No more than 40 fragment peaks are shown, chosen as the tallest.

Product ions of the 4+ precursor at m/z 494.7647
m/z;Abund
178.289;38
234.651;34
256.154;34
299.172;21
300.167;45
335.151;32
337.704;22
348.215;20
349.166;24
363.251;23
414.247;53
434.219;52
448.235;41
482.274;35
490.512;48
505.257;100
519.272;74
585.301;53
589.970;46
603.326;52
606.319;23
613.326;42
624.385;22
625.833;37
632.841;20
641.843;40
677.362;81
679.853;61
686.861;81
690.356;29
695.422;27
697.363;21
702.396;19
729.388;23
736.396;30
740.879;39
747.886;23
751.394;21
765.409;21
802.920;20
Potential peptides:
* REPVTEEEKLFVAVC[Propionamide]R	moderate, 75%
Assigned peaks:
349.166,y2 +C[Propionamide]R
448.235,y3 +V
519.272,y4 +A
765.409,y6 +FV
632.841,y10^2
697.363,y11^2 +E
747.886,y12^2 +T
482.274,b4
606.319,b10^2
679.853,b11^2 +F
729.388,b12^2 +V
490.512,precursor-17^4

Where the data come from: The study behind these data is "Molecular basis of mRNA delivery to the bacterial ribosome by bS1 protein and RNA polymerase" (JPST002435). In terms of species, the sample is from Escherichia coli. Sample conditions: fraction: peptide SEC fraction 9. Protein cleavage by trypsin. Note that the data were acquired on Orbitrap Fusion Lumos with HCD fragmentation.